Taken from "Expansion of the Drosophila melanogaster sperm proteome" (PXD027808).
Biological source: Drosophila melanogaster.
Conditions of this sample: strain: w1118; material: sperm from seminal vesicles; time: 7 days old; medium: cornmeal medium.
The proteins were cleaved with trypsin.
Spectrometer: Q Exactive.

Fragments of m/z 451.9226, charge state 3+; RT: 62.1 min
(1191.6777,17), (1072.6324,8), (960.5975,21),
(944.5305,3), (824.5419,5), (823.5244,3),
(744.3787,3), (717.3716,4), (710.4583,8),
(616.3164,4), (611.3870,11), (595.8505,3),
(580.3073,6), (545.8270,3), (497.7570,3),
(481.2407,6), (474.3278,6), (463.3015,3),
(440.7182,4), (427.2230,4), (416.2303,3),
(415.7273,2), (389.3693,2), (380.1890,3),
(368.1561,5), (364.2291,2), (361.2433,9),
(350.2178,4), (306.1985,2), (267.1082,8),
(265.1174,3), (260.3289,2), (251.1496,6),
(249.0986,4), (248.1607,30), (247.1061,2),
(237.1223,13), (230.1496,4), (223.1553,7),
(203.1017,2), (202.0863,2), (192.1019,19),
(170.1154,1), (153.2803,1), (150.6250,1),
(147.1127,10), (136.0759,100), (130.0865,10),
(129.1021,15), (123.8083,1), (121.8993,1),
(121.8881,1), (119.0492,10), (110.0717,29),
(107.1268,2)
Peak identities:
110.07 imm. H
129.10 y1-H2O
130.09 y1-NH3
136.08 imm. Y
147.11 y1
223.16 int. HL-CO
230.15 y2-H2O
237.12 a2
247.11 b2-H2O
248.16 y2
249.10 int. EH-H2O
251.15 int. HL
265.12 b2
267.11 int. EH
306.20 y5^2+
350.22 int. HLV
361.24 y3
368.16 int. TEH
440.72 b7^2+
463.30 int. LVHL
474.33 y4
481.24 int. TEHL
595.85 y10^2+
611.39 y5
710.46 y6
960.60 y8
Proposed peptide: YTEHLVHLITK
Confidence in the match: very strong
Other candidates: none close
Chemical formula: C63H100N16O17; Precursor mass error: +0.5 ppm; Intensity explained: 73%; Cleavages seen: 9 of 10; Protein: MIP05510p (CG12973, Q9VP43); Residues: 456-466; Observed mass: 1352.746 Da; Order not fixed by the main ion series: H4-L5